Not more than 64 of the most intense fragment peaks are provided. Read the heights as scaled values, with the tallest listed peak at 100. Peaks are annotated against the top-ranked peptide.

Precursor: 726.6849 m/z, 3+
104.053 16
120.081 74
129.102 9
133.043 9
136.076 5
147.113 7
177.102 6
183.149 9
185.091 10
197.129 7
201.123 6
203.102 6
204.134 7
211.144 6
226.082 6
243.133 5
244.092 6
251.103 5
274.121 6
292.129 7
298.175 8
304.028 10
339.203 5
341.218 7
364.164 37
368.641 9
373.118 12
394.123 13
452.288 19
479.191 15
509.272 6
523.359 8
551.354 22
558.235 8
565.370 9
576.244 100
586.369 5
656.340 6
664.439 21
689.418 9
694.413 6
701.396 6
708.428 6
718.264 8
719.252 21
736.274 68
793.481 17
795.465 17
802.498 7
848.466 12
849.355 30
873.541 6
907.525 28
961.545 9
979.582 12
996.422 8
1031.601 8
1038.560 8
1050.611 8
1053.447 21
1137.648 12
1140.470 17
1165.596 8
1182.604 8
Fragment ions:
ion	m/z
M immonium	104.053
F immonium	120.081
y(1)-H2O	129.102
C(cam) immonium	133.043
y(1)	147.113
int(PI-CO)	183.149
b(2)	197.129
y(2)	204.134
int(PI)	211.144
int(EN-H2O)	226.082
int(IE)	243.133
int(EN)	244.092
int(IC[Carbamidomethyl])	274.121
int(SGF)	292.129
int(PIAG)	339.203
y(3)	364.164
y(6)^2	368.641
int(C[Carbamidomethyl]PD)	373.118
int(PIAGL)	452.288
y(4)	479.191
a(6)	523.359
b(6)	551.354
y(5)-H2O	558.235
int(PIAGLI)	565.370
y(5)	576.244
b(7)	664.439
y(6)-H2O	718.264
y(6)-NH3	719.252
y(6)	736.274
b(8)	793.481
y(7)	849.355
b(9)	907.525
y(8)	996.422
b(10)	1038.560
y(9)	1053.447
y(10)	1140.470
b(12)-NH3	1165.596
Call: VPIAGLIENMSGFIC[Carbamidomethyl]PDC[Carbamidomethyl]GK
Reliability: 99%
Elemental formula: C94H152N24O29S3
Calculated mass: 2177.0319 Da
Precursor error: +0.4 ppm
Cleavages seen: 15 of 19
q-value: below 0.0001

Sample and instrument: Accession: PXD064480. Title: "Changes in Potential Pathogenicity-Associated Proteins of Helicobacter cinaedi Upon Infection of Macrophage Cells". The material is from Helicobacter cinaedi CCUG 18818 = ATCC BAA-847. Sample conditions: strain: ATCC BAA-847. Proteins were proteolysed with trypsin. Data were collected on Q Exactive HF.